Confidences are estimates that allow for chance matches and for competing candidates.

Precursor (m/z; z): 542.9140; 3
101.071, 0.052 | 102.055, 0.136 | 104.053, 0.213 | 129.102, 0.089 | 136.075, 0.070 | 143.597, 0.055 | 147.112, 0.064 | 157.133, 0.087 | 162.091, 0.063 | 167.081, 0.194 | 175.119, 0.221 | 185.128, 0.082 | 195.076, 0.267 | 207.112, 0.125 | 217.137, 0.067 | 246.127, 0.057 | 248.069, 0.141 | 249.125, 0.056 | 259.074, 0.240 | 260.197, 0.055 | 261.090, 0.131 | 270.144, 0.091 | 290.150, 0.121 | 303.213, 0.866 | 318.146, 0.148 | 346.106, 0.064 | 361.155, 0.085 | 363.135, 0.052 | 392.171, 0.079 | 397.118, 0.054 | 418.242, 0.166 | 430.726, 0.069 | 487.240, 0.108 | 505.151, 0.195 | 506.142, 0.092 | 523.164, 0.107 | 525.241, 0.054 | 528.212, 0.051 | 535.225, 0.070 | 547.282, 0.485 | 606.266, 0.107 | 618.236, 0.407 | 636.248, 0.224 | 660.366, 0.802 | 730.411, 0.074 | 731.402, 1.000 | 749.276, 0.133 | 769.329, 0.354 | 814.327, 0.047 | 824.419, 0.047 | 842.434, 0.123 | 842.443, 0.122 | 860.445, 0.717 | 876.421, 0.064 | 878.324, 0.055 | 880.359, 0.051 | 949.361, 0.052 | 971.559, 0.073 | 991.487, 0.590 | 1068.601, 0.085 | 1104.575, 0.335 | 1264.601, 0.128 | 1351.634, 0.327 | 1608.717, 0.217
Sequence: QM(+15.99)SC(+57.02)LMEALEDKR (99%)
Formula: C64H111N19O24S3; Calculated monoisotopic mass: 1625.7211 Da; Bond coverage: 11 of 12; Neutral mass: 1625.720 Da
Matched peaks:
175.119  y1
303.213  y2
418.242  y3
547.282  y4
660.366  y5
731.402  y6
860.445  y7
430.726  y7^2
991.487  y8
1104.575  y9
1264.601  y10
1351.634  y11
363.135  b3
523.164  b4
636.248  b5
143.597  y2-NH3^2
842.434  y7-H2O
487.240  y8-H2O^2
259.074  b2-NH3
346.106  b3-NH3
505.151  b4-H2O
506.142  b4-NH3
618.236  b5-H2O
749.276  b6-H2O
878.324  b7-H2O
949.361  b8-H2O
101.071  a1
157.133  int. AL-CO
185.128  int. AL
248.069  int. SC(+57.02)
261.090  int. ME
361.155  int. SC(+57.02)L
102.055  Imm-E
104.053  Imm-M

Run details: The digesting enzyme was trypsin. Instrument for these spectra: Orbitrap Fusion Lumos.